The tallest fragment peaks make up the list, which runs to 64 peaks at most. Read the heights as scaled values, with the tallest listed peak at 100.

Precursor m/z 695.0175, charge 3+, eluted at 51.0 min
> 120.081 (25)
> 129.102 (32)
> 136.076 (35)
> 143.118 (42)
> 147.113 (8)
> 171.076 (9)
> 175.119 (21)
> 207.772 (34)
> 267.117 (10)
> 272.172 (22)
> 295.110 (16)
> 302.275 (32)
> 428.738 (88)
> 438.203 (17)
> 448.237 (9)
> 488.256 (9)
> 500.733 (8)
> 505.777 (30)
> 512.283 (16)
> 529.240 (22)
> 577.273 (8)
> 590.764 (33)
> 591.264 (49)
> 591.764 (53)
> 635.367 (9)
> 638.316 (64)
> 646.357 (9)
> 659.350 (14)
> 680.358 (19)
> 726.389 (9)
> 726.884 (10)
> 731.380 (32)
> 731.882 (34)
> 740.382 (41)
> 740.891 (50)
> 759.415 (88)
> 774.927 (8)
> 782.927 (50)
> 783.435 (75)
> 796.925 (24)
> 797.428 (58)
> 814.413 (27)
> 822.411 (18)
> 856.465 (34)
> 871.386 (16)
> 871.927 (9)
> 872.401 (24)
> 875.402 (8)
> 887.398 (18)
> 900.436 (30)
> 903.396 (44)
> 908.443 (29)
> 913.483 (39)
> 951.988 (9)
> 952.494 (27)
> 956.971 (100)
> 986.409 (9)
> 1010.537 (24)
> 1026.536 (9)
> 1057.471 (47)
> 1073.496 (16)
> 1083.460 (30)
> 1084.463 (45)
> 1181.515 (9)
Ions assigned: 175.12: y1 +R | 272.17: y2 +P | 646.36: y6 | 759.42: y7 +P(+15.99) | 856.47: y8 +P | 428.74: y8^2 | 913.48: y9 +G | 1010.54: y10 +P | 505.78: y10^2 | 814.41: y16^2 | 871.93: y17^2 +D | 900.44: y18^2 +G | 956.97: y19^2 +P(+15.99) | 638.32: y19^3 | 740.38: b8 | 1073.50: b11 +EGF | 438.20: b5-H2O | 577.27: b12-NH3^2 | 143.12: a2 | 120.08: immonium F
Candidates, best first:
- GLP(+15.99)GDAGREGFPGPP(+15.99)GFIGPR	70%
- another sequence or form	30%
Observed mass: 2082.031 Da

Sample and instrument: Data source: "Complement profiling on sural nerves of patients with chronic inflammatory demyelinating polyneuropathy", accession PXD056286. In terms of species, the sample is from Homo sapiens. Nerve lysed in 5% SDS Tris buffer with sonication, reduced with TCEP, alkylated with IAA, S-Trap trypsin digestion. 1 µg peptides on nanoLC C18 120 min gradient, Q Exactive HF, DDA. Proteins were digested with trypsin. Data were collected with HCD fragmentation on Q Exactive HF.